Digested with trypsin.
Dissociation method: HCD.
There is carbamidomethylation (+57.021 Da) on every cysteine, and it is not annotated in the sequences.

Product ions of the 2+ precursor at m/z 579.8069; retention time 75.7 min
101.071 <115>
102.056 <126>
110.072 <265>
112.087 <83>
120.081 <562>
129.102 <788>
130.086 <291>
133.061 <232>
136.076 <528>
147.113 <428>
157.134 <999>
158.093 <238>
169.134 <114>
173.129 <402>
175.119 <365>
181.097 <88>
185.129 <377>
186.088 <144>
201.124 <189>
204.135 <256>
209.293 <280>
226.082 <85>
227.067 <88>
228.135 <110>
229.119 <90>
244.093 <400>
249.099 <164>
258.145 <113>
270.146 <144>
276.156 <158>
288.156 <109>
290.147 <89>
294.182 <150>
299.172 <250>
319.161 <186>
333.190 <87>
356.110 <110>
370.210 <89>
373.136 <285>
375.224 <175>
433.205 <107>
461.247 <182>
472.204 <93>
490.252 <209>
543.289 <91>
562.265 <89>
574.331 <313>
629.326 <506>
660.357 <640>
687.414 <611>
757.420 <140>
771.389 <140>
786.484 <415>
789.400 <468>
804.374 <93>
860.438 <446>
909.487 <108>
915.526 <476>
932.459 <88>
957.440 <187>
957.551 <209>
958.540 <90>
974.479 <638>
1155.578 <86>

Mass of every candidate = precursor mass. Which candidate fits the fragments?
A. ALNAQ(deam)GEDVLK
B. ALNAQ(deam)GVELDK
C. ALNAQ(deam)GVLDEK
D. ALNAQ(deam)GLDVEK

D, that is, ALNAQ(deam)GLDVEK. Matched b and y ions by option: 8 for A, 9 for B, 9 for C and 11 for D.

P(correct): 99%
Assignments:
m/z 147.11: y1
m/z 276.16: y2
m/z 375.22: y3
m/z 490.25: y4
m/z 660.36: y6
m/z 789.40: y7
m/z 860.44: y8
m/z 974.48: y9
m/z 185.13: b2
m/z 299.17: b3
m/z 370.21: b4
m/z 129.10: y1-H2O
m/z 130.09: y1-NH3
m/z 258.15: y2-H2O
m/z 771.39: y7-H2O
m/z 157.13: a2
m/z 102.06: imm(E)